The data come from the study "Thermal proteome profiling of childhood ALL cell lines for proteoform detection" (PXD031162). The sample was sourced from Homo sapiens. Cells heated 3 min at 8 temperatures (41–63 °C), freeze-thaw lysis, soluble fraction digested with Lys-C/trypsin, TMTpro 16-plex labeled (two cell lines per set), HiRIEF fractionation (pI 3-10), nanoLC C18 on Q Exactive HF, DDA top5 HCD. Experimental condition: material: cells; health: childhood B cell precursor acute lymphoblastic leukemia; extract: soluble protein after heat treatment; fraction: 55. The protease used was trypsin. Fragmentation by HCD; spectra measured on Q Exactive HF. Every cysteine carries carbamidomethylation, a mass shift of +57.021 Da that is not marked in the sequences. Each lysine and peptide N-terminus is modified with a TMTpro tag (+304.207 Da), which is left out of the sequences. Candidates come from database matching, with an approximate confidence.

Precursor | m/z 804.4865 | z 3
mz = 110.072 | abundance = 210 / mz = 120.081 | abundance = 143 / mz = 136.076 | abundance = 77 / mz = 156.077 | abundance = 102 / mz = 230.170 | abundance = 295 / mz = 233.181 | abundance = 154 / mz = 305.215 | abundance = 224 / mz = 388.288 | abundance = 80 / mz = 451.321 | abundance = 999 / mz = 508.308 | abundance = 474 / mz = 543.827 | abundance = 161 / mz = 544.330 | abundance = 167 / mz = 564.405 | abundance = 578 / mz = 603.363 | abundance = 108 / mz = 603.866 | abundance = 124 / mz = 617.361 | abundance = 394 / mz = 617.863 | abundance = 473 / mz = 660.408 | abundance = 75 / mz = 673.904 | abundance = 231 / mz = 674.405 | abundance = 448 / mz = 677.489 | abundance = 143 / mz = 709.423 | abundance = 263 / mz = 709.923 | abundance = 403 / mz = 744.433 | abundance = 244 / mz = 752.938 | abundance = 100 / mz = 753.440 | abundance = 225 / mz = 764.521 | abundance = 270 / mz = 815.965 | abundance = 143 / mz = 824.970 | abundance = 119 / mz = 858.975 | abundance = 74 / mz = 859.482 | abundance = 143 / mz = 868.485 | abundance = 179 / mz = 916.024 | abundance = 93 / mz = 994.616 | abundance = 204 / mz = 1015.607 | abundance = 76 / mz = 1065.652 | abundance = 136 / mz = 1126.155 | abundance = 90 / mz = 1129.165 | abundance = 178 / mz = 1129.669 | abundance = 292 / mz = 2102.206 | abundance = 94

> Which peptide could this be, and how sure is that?
KYDAFLASE[Methyl]SLIK
Est. probability: 0.90

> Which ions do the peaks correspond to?
y1: 451.321
y2: 564.405
y3: 677.489
y4: 764.521
y6: 994.616
y7: 1065.652
b3: 1015.607
b3 2+: 508.308
b4 2+: 543.827
b5 2+: 617.361
b6 2+: 673.904
b7 2+: 709.423
b8 2+: 752.938
b10-H2O 2+: 858.975
Imm-F: 120.081
Imm-Y: 136.076
cleaved tag: 305.215
b4 2+ 13C: 544.330
b5 2+ 13C: 617.863
b7 2+ 13C: 709.923
b10-H2O 2+ 13C: 859.482

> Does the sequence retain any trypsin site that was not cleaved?
missed=1; after K1.

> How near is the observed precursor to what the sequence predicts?
Theoretical m/z = 804.4837, thus error = +3.5 ppm.

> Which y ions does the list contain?
y1, y2, y3, y4, y6 and y7.